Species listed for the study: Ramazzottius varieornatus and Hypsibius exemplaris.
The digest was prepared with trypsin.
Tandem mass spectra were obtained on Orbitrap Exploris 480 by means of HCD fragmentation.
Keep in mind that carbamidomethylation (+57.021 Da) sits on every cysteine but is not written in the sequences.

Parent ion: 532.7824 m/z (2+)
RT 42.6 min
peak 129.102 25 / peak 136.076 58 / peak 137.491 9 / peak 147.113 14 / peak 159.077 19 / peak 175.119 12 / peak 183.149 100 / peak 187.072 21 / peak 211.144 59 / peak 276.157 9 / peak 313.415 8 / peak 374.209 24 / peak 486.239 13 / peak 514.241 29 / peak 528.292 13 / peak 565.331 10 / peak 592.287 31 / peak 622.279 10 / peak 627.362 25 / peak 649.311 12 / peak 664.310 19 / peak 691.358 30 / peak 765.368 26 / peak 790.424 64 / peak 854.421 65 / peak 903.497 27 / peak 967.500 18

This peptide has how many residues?
Number of residues: 9.

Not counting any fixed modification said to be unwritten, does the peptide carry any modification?
Yes. Modification list: oxidation on M6.

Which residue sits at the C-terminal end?
R (arginine).

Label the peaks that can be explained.
| m/z | ion |
|---|---|
| 175.119 | y1 |
| 592.287 | y5 |
| 854.421 | y7 |
| 967.500 | y8 |
| 211.144 | b2 |
| 374.209 | b3 |
| 691.358 | b6 |
| 528.292 | y5-CH4SO |
| 627.362 | y6-CH4SO |
| 790.424 | y7-CH4SO |
| 183.149 | a2 |
| 136.076 | Y immonium |

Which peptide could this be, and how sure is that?
PLYVAM[Oxidation]AQR
Confidence: 0.99

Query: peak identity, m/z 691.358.
Ion b6 is the peak at m/z 691.358: the first 6 residues (PLYVAM), charge 1+.

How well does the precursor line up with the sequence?
The calculated value is m/z 532.7815, and the resulting error is +1.7 ppm.